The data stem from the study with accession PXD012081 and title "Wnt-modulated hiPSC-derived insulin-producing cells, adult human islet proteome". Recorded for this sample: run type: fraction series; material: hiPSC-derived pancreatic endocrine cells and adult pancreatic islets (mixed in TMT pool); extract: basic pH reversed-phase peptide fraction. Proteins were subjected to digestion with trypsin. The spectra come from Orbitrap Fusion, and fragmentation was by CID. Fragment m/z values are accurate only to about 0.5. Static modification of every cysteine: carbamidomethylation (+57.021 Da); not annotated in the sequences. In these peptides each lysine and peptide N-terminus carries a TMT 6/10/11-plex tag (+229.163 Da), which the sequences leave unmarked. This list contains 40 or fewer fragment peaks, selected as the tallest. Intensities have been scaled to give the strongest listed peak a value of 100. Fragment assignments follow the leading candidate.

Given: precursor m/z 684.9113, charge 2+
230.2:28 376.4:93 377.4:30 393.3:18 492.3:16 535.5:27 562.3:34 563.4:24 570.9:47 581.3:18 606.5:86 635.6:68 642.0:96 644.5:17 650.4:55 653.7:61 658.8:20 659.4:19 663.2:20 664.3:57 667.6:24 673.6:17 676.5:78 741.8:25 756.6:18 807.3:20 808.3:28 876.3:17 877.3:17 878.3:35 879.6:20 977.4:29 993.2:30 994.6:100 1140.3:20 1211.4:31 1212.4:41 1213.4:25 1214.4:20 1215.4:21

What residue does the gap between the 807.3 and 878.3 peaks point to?
Observed difference: 71.0. Matching residue: alanine (A). Residue mass: 71.0.

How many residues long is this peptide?
8 residues long.

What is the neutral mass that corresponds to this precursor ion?
The m/z less the proton mass (1.00728), all multiplied by 2, is 1367.808 Da.

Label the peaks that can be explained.
  376.4 y1
  562.3 y3
  393.3 b1
  581.3 b3
  807.3 b5
  878.3 b6
  993.2 b7
  377.4 y1 M+1

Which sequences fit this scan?
YTSLLADK
Probability: 0.99

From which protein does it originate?
Neuroligin-3 (NLGN3, Q9NZ94), residues 330 to 337.